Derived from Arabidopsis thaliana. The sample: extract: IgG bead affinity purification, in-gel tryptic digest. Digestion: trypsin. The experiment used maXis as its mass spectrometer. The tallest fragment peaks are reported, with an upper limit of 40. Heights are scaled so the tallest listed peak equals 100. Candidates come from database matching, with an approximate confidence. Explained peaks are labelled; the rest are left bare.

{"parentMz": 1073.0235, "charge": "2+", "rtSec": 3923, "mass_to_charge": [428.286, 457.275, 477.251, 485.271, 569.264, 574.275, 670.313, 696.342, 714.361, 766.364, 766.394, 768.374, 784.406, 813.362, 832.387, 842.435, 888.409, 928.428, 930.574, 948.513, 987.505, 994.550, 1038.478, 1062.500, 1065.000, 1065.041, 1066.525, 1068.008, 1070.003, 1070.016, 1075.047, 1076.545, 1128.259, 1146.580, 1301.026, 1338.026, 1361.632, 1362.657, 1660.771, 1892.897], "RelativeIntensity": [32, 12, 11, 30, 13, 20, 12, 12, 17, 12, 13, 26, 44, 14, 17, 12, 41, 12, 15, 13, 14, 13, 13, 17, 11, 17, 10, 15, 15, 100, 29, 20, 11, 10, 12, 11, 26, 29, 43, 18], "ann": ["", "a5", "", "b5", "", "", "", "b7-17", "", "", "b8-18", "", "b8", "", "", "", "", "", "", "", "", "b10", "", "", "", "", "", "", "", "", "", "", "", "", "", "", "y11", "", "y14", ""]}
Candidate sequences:
1) VLSANPMAPLNIEC(+57.02)LMDEK 0.60